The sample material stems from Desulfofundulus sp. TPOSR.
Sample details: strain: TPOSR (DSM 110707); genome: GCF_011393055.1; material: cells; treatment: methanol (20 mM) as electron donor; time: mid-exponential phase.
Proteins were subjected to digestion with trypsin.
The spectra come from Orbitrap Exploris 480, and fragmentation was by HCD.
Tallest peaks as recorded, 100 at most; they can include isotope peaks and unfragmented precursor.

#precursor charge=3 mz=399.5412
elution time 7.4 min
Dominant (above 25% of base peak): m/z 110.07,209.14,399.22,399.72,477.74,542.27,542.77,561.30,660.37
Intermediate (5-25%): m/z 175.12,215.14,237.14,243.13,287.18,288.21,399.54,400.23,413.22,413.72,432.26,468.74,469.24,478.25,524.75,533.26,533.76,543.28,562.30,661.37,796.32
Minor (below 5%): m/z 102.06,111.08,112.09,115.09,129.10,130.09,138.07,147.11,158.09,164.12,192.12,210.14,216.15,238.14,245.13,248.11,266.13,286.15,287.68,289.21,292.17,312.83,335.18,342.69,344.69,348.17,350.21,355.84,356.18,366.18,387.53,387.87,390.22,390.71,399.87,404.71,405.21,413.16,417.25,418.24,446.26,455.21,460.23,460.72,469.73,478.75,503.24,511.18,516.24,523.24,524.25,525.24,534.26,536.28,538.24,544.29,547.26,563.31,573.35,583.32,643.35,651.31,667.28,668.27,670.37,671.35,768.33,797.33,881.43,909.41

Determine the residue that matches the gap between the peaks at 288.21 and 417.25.
The two peaks differ by 129.04; this matches glutamate (E), residue mass 129.04.

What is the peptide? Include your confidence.
LEEHDREIR, 99%

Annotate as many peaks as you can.
m/z 175.12: y1
m/z 288.21: y2
m/z 417.25: y3
m/z 573.35: y4
m/z 287.18: y4++
m/z 344.69: y5++
m/z 413.22: y6++
m/z 477.74: y7++
m/z 542.27: y8++
m/z 243.13: b2
m/z 909.41: b7
m/z 455.21: b7++
m/z 158.09: y1-NH3
m/z 670.37: y5-H2O
m/z 671.35: y5-NH3
m/z 404.71: y6-NH3++
m/z 468.74: y7-H2O++
m/z 533.26: y8-H2O++
m/z 503.24: b8-NH3++
m/z 215.14: a2
m/z 399.54: precursor+++
m/z 286.15: int(RE)
m/z 511.18: int(EEHD)
m/z 538.24: int(EHDR)
m/z 102.06: immonium E
m/z 110.07: immonium H
m/z 112.09: immonium R-NH3
m/z 111.08: immonium H isotope
m/z 216.15: a2 isotope
m/z 287.68: y4++ isotope
m/z 289.21: y2 isotope
m/z 399.87: precursor+++ isotope
m/z 405.21: y6-NH3++ isotope
m/z 413.72: y6++ isotope
m/z 469.24: y7-H2O++ isotope
m/z 469.73: y7-H2O++ 2nd isotope
m/z 478.25: y7++ isotope
m/z 478.75: y7++ 2nd isotope
m/z 542.77: y8++ isotope

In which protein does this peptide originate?
Chromosome partition protein Smc (SAMN02745219_02459, A0A1M6IZG0, Desulfofundulus thermosubterraneus), residues 238 to 246.